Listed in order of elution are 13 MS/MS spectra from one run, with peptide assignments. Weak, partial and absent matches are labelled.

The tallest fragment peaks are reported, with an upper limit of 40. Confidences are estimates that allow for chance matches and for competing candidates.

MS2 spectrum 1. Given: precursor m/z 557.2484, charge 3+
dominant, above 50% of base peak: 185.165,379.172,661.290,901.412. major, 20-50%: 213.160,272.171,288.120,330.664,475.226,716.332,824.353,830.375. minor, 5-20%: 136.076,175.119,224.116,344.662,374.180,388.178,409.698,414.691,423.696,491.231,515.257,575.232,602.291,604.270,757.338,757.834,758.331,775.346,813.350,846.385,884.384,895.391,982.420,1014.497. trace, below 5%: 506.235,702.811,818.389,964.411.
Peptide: HQDH[Carbamidomethyl]ISAYGEGNER
Posterior probability: 60%
Other candidates: H[Carbamidomethyl]QDHISAYGEGNER [10%]
The fragments leave the site open.
Precursor neutral mass: 1668.723 Da
Labelled peaks (best match): y6 661.290; b6-H2O^2 379.172; y7 824.353; y4 475.226; b4^2 288.120; y1 175.119; imm Y 136.076; b7-H2O^2 414.691; y13-H2O^2 13C 758.331; y8 895.391; b6^2 388.178; y9 982.420; y13-H2O^2 757.834; b4 575.232; b7 846.385; b6-H2O 757.338; y5 604.270; b5^2 344.662; b7^2 423.696; b6 775.346; y12^2 702.811; a7 818.389; y9-H2O 964.411

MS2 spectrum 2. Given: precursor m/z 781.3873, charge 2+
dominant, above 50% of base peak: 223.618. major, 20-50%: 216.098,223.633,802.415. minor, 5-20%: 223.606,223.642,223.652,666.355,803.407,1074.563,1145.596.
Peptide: SQAEASGKPQMAIDK as its M+1 isotope
Posterior probability: 90%
Theoretical neutral mass: 1559.7614 Da; Bond coverage: 4 of 14; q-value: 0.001; Protein: Elongation factor Ts, mitochondrial (EFTS, A0A151RI81); Precursor neutral mass: 1560.760 Da (M+1 peak)
Labelled peaks: b2 216.098; y7 802.415; y10 1074.563; y11 1145.596

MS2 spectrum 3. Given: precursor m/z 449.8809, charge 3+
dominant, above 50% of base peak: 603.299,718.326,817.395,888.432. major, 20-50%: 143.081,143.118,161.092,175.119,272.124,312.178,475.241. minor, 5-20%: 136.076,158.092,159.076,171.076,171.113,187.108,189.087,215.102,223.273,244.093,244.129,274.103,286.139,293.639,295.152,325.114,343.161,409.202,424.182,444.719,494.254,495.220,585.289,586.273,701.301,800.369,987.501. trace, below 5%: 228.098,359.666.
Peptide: FFVFSNEYHR as its M+2 isotope
Posterior probability: 55%
Precursor neutral mass: 1346.621 Da (M+2 peak)
Labelled peaks: y5 718.326; y1 175.119; y3 475.241; y2 312.178; y4-H2O 586.273; y5-NH3 701.301; imm Y 136.076; y4-H2O^2 293.639; y1-NH3 158.092; y2-NH3 295.152; y5^2 359.666

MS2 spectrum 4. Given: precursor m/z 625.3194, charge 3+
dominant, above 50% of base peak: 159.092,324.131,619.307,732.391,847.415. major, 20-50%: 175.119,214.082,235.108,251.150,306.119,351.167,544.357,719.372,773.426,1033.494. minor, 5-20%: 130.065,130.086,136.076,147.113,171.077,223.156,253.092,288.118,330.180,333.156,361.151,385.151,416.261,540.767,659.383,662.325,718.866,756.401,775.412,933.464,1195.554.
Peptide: ADHLLKDFC[Carbamidomethyl]NDKLQR as its M+1 isotope
Posterior probability: 99%
Theoretical neutral mass: 1871.9312 Da; Bond coverage: 11 of 14; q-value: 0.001; Protein: glycine--tRNA ligase (KK1_019705, A0A151TDH7); Precursor neutral mass: 1872.936 Da (M+1 peak)
Labelled peaks: b3 324.131; prec-NH3^3 619.307; y1 175.119; y6 773.426; y4 544.357; internal HL 251.150; y11^2 13C 719.372; b3-H2O 306.119; y9 1195.554; internal HL-CO 223.156; y11^2 718.866; y7 933.464; y12^2 775.412; y6-NH3 756.401; y5 659.383; y10^2 662.325; y3 416.261; y8^2 540.767; internal DH 253.092

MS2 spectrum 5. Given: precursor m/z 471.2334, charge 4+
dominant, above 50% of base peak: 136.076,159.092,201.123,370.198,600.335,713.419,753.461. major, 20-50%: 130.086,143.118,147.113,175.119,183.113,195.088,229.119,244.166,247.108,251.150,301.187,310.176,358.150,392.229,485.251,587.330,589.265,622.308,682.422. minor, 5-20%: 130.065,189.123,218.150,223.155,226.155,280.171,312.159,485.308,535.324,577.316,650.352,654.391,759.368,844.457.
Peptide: HIHIWQGSYHHYFR as its M+1 isotope
Posterior probability: 90%
Theoretical neutral mass: 1879.9019 Da; Bond coverage: 5 of 13; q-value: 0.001; Protein: Methylcrotonoyl-CoA carboxylase subunit alpha (KK1_043989, A0A151QXF8); Precursor neutral mass: 1880.904 Da (M+1 peak)
Labelled peaks: imm Y 136.076; b3-H2O 370.198; imm W 159.092; y1 175.119; y4 622.308; y3 485.251; y9-NH3^2 589.265; b2 251.150; y5 759.368; a2 223.155

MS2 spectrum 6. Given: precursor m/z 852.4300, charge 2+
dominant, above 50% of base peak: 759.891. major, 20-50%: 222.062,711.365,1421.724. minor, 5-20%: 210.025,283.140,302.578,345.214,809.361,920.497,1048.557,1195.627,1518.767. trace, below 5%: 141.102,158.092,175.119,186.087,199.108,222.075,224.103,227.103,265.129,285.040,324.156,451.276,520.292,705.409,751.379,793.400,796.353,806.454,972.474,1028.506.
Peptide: NAPPEFQNTK[Carbamidomethyl]LMTR
Posterior probability: 75%
Precursor neutral mass: 1702.845 Da
Labelled peaks: y12^2 759.891; y11 1421.724; y11^2 711.365; y9 1195.627; y8 1048.557; y7 920.497; y12 1518.767; b3 283.140; internal PPE 324.156; y5 705.409; b2 186.087; y6 806.454; a2 158.092; y1 175.119; y4 520.292; y12-NH3^2 751.379; internal PE-CO 199.108; internal PE 227.103; b3-H2O 265.129

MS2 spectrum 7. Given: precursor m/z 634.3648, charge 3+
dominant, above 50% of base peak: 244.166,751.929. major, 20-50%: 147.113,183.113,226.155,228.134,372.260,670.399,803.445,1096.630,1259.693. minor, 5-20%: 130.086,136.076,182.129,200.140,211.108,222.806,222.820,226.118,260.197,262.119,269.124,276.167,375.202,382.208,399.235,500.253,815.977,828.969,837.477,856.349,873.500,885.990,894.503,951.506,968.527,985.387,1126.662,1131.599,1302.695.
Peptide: LNK[Carbamyl]YGRPLLGC[Carbamidomethyl]TIKPK
Posterior probability: 90%
Theoretical neutral mass: 1900.0717 Da; Bond coverage: 9 of 15; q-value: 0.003; Precursor neutral mass: 1900.073 Da
Labelled peaks: y2 244.166; y13^2 751.929; y12^2 670.399; y2-H2O 226.155; b2 228.134; y7 803.445; y1 147.113; y3 372.260; b2-NH3 211.108; a2 200.140; y14-NH3^2 828.969; y15-NH3^2 885.990; b3 399.235; y1-NH3 130.086; b8-NH3 968.527; y10 1126.662; imm Y 136.076; y15^2 894.503; b3-NH3 382.208; y14^2 837.477

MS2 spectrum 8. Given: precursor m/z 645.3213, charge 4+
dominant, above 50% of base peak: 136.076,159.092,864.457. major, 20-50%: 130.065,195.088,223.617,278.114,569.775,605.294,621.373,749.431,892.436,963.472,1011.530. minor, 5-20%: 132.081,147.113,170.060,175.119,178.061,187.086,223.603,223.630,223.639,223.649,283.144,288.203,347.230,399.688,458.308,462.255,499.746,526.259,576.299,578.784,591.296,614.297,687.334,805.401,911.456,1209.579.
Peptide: GHFVGHYLSASALSWASTQNDSLK as its M+2 isotope
Posterior probability: 99%
Theoretical neutral mass: 2575.2455 Da; Bond coverage: 13 of 23; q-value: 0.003; Protein: Uncharacterized protein (KK1_010387, A0A151TVQ5); Precursor neutral mass: 2577.256 Da (M+2 peak)
Labelled peaks: imm Y 136.076; imm W 159.092; y8 892.436; y9 963.472; b2 195.088; b11-H2O^2 569.775; b12-H2O^2 605.294; y7 805.401; y1 147.113; b9^2 499.746; b12^2 614.297; b11^2 578.784; y5 576.299; b8 911.456; b7^2 399.688; y4 462.255; b12-H2O 1209.579; y3 347.230; b10-H2O^2 526.259; y6-NH3 687.334; b17^3 591.296

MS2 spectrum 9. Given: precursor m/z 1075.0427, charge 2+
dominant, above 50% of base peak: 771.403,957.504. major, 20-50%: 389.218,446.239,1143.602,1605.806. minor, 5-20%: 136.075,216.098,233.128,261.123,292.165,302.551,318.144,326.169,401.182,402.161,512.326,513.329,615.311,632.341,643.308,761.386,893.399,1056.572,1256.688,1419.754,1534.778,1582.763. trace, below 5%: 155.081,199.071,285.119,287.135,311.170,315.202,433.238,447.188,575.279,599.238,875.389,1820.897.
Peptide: LSQSQADYISVPVEGPYKPA
Posterior probability: 99%
Theoretical neutral mass: 2148.0739 Da; Bond coverage: 11 of 19; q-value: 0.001; Protein: adenosylhomocysteinase (KK1_001071, A0A151SJG3); Precursor neutral mass: 2148.071 Da; Cleavage: one end was not made by the enzyme
Labelled peaks: y9 957.504; y11 1143.602; internal GPYK 446.239; y15 1605.806; internal PYK 389.218; internal SQ 216.098; y6 632.341; y12 1256.688; y14 1534.778; y13 1419.754; y10 1056.572; internal GPY 318.144; b6 615.311; b8 893.399; internal PY 261.123; internal PVEGPY 643.308; imm Y 136.075; internal PY-CO 233.128; internal YK 292.165; y7 761.386; internal SQAD 402.161; internal PVE 326.169; b8-H2O 875.389; y17 1820.897; b3-H2O 311.170; internal EGPY 447.188; internal GP 155.081; internal SQA 287.135; y3 315.202

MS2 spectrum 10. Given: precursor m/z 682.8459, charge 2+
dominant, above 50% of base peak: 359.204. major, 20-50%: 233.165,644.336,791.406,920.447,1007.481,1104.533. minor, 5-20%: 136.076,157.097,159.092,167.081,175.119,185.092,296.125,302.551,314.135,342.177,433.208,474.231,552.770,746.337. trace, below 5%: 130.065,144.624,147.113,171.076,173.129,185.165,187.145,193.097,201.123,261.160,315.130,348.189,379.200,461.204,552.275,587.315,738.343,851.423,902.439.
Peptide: unknown
Precursor neutral mass: 1363.677 Da

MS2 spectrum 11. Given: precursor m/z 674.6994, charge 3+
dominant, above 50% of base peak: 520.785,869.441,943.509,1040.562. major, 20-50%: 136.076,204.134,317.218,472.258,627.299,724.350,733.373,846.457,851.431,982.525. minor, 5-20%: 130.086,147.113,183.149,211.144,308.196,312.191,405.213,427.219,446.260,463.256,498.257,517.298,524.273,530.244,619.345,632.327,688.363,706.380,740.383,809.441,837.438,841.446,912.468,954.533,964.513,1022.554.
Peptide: unidentified
Precursor neutral mass: 2021.076 Da

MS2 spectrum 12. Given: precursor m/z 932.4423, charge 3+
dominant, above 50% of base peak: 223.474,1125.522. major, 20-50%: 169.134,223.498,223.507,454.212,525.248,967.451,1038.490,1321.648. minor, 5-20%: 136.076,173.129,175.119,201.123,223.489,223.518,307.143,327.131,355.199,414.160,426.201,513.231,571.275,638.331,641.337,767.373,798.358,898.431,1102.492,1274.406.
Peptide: ESTGTISPNDVSIGDPVSAAEEIAFC[Carbamidomethyl]K as its M+1 isotope
Posterior probability: 90%
Theoretical neutral mass: 2793.3015 Da; Bond coverage: 9 of 26; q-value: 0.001; Protein: DNA repair RAD52-like protein 2, chloroplastic (KK1_008282, A0A151U8C0); Precursor neutral mass: 2794.305 Da (M+1 peak)
Labelled peaks: y10 1125.522; y12 1321.648; y3 454.212; y8 967.451; y9 1038.490; y4 525.248; internal SPND 414.160; y2 307.143; internal IS-CO 173.129; y6 767.373; internal PNDVS 513.231; internal PNDV 426.201; internal PND 327.131; y5 638.331; b6-H2O 571.275; internal PVSA 355.199; internal IS 201.123

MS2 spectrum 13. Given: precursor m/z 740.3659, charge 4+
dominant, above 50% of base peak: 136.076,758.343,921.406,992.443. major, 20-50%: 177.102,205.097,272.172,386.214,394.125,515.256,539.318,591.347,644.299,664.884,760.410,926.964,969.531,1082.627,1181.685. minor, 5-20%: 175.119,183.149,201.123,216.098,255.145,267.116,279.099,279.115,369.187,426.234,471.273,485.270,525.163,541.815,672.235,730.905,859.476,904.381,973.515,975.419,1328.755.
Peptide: KGGLKEENIIVFMYDDIAYNEENPR as its M+1 isotope
Posterior probability: 99%
Theoretical neutral mass: 2956.4277 Da; Bond coverage: 13 of 24; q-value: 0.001; Protein: Vacuolar-processing enzyme (KK1_023041, A0A151T0P6); Precursor neutral mass: 2957.434 Da (M+1 peak)
Labelled peaks: y7 921.406; imm Y 136.076; y8 992.443; y6 758.343; y2 272.172; y4 515.256; b11 1181.685; b9 969.531; y5 644.299; y3 386.214; b12^2 664.884; b16^2 926.964; internal YDD 394.125; b11^2 591.347; b10 1082.627; b9^2 485.270; y7-NH3 904.381; y1 175.119; internal MYDD 525.163; b12 1328.755; y2-NH3 255.145; y3-NH3 369.187; y8-NH3 975.419; internal FM 279.115; internal YD 279.099; b10^2 541.815

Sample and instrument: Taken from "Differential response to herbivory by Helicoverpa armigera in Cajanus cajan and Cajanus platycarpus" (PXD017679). Species: Cajanus cajan. Sample conditions: material: leaf. Cleavage enzyme: trypsin. The experiment used Q Exactive HF as its mass spectrometer.